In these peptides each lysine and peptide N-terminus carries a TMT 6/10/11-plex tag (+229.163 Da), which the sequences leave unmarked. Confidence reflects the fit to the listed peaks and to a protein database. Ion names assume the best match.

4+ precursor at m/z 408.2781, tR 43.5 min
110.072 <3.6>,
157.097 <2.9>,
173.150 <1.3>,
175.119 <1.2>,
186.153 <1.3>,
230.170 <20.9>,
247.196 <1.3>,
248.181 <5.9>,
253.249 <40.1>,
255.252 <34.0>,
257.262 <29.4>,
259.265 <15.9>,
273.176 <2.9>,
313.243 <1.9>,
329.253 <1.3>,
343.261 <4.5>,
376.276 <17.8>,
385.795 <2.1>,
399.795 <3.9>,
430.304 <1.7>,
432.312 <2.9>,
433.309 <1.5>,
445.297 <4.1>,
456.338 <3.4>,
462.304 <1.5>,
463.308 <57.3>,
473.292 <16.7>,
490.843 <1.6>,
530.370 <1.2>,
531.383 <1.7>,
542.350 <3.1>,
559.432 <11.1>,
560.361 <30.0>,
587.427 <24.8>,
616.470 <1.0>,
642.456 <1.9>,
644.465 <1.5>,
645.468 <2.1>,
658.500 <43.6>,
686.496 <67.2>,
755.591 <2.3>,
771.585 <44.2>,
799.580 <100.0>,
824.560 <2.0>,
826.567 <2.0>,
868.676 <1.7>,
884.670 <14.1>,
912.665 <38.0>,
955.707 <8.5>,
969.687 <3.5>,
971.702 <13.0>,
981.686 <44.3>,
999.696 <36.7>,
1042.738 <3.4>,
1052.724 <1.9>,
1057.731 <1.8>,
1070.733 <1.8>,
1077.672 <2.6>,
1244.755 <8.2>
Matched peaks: y1 376.276, y2 463.308, y3 560.361, b1 587.427, b2 686.496, b3 799.580, b4 912.665, b5 999.696, b6 1070.733, y2-H2O 445.297, y3-H2O 542.350, b5-H2O 981.686, b6-H2O 1052.724, a1 559.432, a2 658.500, a3 771.585, a4 884.670, a5 971.702, a6 1042.738, tag ion 230.170
Ranking:
#1 KVIISAPSK, 99%
Mods: only the fixed ones | Share of listed intensity explained: 72% | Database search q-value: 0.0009 | Order not fixed by the main ion series: none

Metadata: Material from Lathyrus oleraceus subsp. oleraceus was analysed. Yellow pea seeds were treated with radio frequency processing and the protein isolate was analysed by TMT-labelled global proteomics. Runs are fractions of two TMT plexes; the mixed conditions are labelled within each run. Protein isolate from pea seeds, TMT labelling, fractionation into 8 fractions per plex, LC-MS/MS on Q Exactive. Conditions of this sample: material: seed protein isolate. Enzymatic digestion was performed using trypsin. Mass spectrometer used: Q Exactive.